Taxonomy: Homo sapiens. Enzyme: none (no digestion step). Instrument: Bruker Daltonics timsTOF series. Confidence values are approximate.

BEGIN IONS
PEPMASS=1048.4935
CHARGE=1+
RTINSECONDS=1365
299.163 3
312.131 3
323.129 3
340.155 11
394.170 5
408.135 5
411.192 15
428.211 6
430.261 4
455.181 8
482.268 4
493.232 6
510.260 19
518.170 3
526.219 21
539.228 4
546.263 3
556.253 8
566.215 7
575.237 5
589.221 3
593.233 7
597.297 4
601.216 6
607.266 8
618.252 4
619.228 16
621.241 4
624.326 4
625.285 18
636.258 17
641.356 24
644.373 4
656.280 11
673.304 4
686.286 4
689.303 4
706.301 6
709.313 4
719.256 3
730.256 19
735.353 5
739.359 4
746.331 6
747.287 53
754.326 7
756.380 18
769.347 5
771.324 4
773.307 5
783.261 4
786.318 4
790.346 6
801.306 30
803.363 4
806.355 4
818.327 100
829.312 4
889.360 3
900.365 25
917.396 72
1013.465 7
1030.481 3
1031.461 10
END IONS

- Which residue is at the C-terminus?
  Leucine or isoleucine (L/I)

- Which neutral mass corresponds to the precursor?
  That works out to 1047.486 Da: (m/z − 1.00728) × 1.

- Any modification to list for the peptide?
  Nope.

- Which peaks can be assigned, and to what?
  430.261 is y4, 641.356 is y6, 756.380 is y7, 408.135 is b3, 619.228 is b5, 747.287 is b6, 818.327 is b7, 917.396 is b8, 624.326 is y6-NH3, 739.359 is y7-NH3, 601.216 is b5-H2O, 730.256 is b6-NH3, 801.306 is b7-NH3, 900.365 is b8-NH3, 1030.481 is p-H2O, 1031.461 is p-NH3, 299.163 is internal QAV, 340.155 is internal PNQ, 411.192 is internal PNQA, 455.181 is internal DPNQ, 510.260 is internal PNQAV

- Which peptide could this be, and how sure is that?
  YEDPNQAVL
Est. probability: 99%

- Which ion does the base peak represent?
  It is b7 at m/z 818.327: the first 7 residues (YEDPNQA), charge 1+.

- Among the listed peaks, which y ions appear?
  y4, y6 and y7.

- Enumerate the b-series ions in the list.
  b3, b5, b6, b7 and b8.